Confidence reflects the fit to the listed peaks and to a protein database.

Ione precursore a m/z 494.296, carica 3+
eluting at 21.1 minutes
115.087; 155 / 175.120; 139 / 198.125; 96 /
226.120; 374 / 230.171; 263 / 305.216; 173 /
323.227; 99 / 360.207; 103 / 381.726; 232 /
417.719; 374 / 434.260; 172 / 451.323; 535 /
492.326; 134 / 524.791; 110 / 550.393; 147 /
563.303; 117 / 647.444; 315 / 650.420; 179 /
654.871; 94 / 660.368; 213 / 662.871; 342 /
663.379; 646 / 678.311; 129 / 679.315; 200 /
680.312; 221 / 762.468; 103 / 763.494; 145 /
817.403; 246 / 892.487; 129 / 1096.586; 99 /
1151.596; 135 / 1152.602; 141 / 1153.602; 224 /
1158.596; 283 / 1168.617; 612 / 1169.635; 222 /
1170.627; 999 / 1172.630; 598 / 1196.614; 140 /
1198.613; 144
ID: [TMTpro]-EERDPVK[TMTpro], 99%
Mods: a TMTpro tag on the N-terminus and a TMTpro tag on K7 | Calculated monoisotopic mass: 1479.8542 Da | Matched intensity: 23% | Cleavages seen: 6 of 6 | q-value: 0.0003 | Protein match: Contactin-2 (Cntn2, Q61330) | Taxon: Mus musculus | Precursor neutral mass: 1479.866 Da | Stretches of unproven order: none
Annotation: 451.323 = y1, 417.719 = b4++, 647.444 = y3, 817.403 = b4-NH3, 305.216 = cleaved tag, 434.260 = b1, 550.393 = y2, 563.303 = b2, 762.468 = y4, 360.207 = b3++

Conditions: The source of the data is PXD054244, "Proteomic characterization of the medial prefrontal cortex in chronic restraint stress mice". Biological source: Mus musculus. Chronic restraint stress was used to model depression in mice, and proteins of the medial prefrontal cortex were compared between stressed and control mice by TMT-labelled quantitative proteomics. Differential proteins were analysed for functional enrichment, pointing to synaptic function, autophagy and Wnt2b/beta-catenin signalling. Conditions of this sample: material: medial prefrontal cortex. The proteins underwent trypsin digestion. Acquired on Orbitrap Fusion Lumos.